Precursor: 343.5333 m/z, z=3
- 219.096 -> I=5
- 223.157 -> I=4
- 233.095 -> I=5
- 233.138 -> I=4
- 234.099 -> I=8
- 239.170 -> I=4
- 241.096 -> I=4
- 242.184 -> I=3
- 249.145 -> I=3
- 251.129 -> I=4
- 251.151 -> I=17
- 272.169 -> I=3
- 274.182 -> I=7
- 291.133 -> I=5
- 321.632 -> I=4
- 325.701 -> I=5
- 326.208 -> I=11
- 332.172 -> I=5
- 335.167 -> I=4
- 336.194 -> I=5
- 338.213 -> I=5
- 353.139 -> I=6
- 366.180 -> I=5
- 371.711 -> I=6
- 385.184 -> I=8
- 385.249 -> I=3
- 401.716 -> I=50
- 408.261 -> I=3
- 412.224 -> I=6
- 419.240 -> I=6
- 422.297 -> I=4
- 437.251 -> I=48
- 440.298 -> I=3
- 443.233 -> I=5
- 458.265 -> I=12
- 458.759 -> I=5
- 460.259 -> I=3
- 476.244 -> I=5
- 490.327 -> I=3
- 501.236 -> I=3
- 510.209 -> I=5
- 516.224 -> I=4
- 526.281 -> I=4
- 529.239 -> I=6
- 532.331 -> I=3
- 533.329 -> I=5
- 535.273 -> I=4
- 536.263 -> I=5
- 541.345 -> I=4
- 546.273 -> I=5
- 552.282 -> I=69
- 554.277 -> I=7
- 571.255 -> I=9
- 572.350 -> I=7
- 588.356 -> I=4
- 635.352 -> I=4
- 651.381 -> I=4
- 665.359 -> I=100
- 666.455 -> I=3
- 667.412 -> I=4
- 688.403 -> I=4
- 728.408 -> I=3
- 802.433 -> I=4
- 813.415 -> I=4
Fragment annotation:
m/z 223.157: internal LH-28
m/z 251.151: internal LH
m/z 366.180: internal HID
m/z 401.716: y(6)^2+
m/z 419.240: y(3)-18
m/z 437.251: y(3)
m/z 458.265: y(7)^2+
m/z 552.282: y(4)
m/z 665.359: y(5)
m/z 802.433: y(6)
Assignment: ILHIDYVR
Reliability: very high, 99%
PTMs: none | Explained intensity: 55% | Bonds covered: 5 of 7 | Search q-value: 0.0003 | Measured neutral mass: 1027.578 Da

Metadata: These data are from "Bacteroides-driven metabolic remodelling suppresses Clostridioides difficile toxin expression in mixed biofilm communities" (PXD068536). The sample was sourced from Phocaeicola dorei CL02T00C15. The study asks how Bacteroides species change Clostridioides difficile toxin expression in mixed biofilms. Proteomics compares Phocaeicola (Bacteroides) dorei biofilms grown alone with biofilms co-cultured with C. difficile, three biological replicates each. The proteins were cleaved with trypsin. MS instrument: timsTOF Pro.